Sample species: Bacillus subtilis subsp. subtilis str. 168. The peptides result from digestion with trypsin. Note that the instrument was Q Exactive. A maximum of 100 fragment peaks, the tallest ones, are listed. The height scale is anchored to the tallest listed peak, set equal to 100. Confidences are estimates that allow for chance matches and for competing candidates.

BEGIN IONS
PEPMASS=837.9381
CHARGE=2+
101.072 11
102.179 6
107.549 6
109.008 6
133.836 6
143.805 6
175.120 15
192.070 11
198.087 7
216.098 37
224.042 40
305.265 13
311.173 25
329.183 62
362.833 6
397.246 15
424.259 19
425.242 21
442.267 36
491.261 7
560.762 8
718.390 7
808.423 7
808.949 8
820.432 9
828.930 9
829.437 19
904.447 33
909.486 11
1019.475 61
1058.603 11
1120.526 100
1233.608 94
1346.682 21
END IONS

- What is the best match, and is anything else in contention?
  QSLILTN[Deamidated]GENLSTGAR
Confidence: 99%
Other possibilities: -

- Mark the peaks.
  175.120 (y1) | 491.261 (y5) | 718.390 (y7) | 904.447 (y9) | 1019.475 (y10) | 1120.526 (y11) | 560.762 (y11++) | 1233.608 (y12) | 1346.682 (y13) | 216.098 (b2) | 329.183 (b3) | 442.267 (b4) | 198.087 (b2-H2O) | 311.173 (b3-H2O) | 424.259 (b4-H2O) | 425.242 (b4-NH3) | 101.072 (a1) | 828.930 (precursor-H2O++)

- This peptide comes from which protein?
  N-acetylmuramoyl-L-alanine amidase LytC (lytC, Q02114), residues 270 to 285.

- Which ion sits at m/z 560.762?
  m/z 560.762 is identified as y11++, representing the last 11 residues (TNGENLSTGAR), charge 2+.

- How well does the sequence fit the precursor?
  The deviation from the calculated m/z of 837.9365 is +1.9 ppm.

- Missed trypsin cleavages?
  No, none.